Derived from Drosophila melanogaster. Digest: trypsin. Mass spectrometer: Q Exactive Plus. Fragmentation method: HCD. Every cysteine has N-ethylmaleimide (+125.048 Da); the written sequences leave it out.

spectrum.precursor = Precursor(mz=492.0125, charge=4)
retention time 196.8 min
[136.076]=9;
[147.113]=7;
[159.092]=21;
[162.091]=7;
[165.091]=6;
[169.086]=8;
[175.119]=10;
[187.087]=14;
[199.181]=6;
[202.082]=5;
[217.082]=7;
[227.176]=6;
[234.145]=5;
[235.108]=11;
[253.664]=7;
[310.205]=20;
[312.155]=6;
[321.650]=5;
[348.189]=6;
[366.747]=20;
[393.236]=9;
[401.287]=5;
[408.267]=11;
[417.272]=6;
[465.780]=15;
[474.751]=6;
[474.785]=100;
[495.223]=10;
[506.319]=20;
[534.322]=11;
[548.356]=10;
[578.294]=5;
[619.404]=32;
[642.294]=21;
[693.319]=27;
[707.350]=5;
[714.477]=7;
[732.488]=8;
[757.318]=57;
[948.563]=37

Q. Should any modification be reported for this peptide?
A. Yes, the peptide is modified: oxidation on M13.

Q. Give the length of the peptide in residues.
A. A total of 16 residues.

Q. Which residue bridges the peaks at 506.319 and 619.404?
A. Gap: 113.085 | Match: leucine or isoleucine (L/I) | Residue mass: 113.084

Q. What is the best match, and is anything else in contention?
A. {"RVHLLITDFIDFM[Oxidation]NSK": 0.99}

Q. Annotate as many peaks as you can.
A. 474.79 -> b8 2+, 757.32 -> y6, 948.56 -> b8, 619.40 -> b5, 693.32 -> y6-CH4SO, 642.29 -> y5, 506.32 -> b4, 366.75 -> b6 2+, 310.21 -> b5 2+, 465.78 -> b8-H2O 2+, 408.27 -> b7-H2O 2+, 495.22 -> y4, 393.24 -> b3, 732.49 -> b6, 147.11 -> y1, 217.08 -> internal-TD, 714.48 -> b6-H2O, 253.66 -> b4 2+, 348.19 -> y3, 417.27 -> b7 2+, 199.18 -> internal-LL-CO, 227.18 -> internal-LL, 234.15 -> y2, 321.65 -> y5 2+, 202.08 -> internal-NS, 578.29 -> y5-CH4SO

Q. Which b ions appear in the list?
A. b3, b4, b5, b6, b7 and b8.

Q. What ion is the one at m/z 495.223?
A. The peak at m/z 495.223 belongs to y4, i.e. the last 4 residues (MNSK), charge 1+.

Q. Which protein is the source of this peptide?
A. Nuclear pore complex protein Nup205 (Nup205, Q8IQV9), residues 411 to 426.

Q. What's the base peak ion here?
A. The m/z 474.785 peak is b8 2+, meaning the first 8 residues (RVHLLITD), charge 2+.